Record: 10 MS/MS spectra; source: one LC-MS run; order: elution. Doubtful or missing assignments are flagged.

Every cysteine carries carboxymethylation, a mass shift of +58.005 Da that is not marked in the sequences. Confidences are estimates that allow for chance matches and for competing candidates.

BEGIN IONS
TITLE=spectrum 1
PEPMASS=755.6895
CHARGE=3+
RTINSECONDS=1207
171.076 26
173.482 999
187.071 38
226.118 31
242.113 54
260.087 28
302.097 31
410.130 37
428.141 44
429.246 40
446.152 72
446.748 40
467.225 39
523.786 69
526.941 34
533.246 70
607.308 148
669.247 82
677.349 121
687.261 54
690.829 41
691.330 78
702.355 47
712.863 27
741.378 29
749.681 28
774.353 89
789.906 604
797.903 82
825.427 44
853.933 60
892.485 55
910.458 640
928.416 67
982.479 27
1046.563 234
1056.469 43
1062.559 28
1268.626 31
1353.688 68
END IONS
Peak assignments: none made
Peptide call: not identified

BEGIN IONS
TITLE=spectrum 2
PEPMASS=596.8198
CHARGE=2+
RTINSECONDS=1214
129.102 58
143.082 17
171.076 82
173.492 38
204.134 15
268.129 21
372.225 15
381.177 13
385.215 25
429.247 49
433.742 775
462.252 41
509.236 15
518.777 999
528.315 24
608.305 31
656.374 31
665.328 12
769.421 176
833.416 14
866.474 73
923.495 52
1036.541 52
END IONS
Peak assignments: none made
Peptide call: not identified

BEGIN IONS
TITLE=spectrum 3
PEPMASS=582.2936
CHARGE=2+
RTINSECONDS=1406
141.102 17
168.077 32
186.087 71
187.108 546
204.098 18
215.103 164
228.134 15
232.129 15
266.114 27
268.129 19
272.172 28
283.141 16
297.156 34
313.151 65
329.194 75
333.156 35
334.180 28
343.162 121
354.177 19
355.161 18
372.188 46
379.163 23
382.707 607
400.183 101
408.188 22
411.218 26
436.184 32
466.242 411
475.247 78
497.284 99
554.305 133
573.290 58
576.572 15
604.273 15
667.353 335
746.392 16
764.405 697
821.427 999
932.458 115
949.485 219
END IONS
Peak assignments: none made
Peptide call: no confident match

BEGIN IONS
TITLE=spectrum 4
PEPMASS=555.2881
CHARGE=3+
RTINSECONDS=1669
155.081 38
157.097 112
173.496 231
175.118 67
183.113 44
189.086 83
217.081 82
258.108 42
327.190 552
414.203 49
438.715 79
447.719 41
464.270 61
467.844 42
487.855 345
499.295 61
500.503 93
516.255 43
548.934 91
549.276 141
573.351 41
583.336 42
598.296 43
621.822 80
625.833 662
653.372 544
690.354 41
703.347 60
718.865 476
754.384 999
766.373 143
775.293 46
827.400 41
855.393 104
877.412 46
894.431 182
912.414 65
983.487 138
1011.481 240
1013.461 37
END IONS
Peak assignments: none made
Peptide call: not identified

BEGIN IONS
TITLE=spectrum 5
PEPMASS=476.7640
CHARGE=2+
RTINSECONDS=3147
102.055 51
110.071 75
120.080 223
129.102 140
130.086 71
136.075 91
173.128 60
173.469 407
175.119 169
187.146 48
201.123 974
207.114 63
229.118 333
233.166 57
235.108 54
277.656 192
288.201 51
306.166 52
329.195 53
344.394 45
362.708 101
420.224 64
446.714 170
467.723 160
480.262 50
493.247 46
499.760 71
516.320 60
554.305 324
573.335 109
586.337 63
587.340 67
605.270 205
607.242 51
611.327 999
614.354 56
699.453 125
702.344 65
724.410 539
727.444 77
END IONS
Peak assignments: none made
Peptide call: not identified

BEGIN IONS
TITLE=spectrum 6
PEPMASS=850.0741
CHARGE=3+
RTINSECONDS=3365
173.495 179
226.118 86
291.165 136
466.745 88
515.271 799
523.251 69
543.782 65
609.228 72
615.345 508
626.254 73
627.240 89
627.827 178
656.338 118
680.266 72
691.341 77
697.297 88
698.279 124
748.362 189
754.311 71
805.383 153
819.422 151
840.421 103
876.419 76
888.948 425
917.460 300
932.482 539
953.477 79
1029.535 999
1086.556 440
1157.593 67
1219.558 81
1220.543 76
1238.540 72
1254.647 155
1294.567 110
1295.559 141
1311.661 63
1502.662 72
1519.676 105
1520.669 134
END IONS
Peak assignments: none made
Peptide call: no reliable match

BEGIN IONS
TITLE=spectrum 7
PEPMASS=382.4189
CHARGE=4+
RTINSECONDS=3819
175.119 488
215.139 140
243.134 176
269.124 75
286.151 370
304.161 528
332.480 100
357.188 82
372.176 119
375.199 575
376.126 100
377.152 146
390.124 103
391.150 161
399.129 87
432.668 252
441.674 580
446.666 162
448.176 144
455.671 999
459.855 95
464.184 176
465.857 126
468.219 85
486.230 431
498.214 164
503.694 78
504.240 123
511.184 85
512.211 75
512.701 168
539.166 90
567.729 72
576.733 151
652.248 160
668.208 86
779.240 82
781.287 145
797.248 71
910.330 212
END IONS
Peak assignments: none made
Peptide call: unidentified

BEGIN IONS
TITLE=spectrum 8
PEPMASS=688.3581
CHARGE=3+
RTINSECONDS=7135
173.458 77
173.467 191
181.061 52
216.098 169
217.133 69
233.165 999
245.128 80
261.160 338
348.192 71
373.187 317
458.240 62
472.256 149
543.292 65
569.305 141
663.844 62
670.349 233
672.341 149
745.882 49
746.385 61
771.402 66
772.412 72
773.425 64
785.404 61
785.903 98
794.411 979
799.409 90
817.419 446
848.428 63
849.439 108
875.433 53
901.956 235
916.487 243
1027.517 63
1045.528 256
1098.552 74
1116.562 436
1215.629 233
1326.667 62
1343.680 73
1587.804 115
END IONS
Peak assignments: none made
Peptide call: unknown

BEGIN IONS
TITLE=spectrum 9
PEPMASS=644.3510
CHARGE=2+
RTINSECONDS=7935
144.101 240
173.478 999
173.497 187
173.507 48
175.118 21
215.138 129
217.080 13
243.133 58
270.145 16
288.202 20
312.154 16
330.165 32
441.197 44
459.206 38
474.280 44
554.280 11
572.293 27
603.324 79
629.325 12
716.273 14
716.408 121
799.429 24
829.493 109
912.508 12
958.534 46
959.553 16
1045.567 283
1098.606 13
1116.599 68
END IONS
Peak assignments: none made
Peptide call: unknown

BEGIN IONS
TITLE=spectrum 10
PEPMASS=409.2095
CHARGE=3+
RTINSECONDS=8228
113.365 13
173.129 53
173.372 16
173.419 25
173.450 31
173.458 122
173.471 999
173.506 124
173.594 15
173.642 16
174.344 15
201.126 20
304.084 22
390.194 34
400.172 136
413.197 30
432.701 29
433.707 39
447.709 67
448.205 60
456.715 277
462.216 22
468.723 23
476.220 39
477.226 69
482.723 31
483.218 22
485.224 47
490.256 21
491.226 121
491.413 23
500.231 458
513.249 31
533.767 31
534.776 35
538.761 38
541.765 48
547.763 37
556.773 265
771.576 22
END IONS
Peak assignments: none made
Peptide call: not identified

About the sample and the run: Origin (species): Sus scrofa. The sample: material: vocal fold; treatment: decellularized. The digest was prepared with trypsin. Instrument for these spectra: Orbitrap Fusion.